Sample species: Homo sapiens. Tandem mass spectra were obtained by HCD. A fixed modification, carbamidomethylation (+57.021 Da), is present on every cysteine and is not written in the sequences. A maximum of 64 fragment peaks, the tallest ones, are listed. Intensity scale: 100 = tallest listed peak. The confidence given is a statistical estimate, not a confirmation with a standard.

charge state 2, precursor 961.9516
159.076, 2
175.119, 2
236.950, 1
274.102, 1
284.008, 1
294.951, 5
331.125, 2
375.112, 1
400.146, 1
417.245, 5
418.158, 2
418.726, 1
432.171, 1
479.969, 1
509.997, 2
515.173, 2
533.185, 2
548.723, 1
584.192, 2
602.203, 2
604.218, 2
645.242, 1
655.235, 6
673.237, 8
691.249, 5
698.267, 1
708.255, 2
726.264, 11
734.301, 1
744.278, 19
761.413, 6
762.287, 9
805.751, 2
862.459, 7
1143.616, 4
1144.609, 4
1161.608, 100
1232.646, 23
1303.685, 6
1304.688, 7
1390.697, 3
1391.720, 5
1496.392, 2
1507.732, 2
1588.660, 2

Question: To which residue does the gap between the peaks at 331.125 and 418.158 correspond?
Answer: The residue matching the gap of 87.033 is serine (S), residue mass 87.032.

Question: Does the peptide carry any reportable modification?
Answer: None to report.

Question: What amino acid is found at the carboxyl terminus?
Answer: That is arginine (R).

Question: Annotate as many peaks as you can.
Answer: 175.119 = y1 +R, 417.245 = y3 +LE, 761.413 = y7, 862.459 = y8 +T, 1161.608 = y11 +PTT, 1232.646 = y12 +A, 1303.685 = y13 +A, 1390.697 = y14 +S, 159.076 = b2 +GT, 331.125 = b4 +GD, 418.158 = b5 +S, 533.185 = b6 +D, 691.249 = b8 +SA, 762.287 = b9 +A, 400.146 = b5-H2O, 515.173 = b6-H2O, 602.203 = b7-H2O, 673.237 = b8-H2O, 744.278 = b9-H2O, 274.102 = int TGD, 375.112 = int GDSD, 1304.688 = y13 13C

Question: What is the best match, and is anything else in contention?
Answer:
1. GTGDSDSAAPTTTSGTVLER (99%)

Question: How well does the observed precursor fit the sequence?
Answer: Theory gives m/z 961.9505; the error is then +1.1 ppm.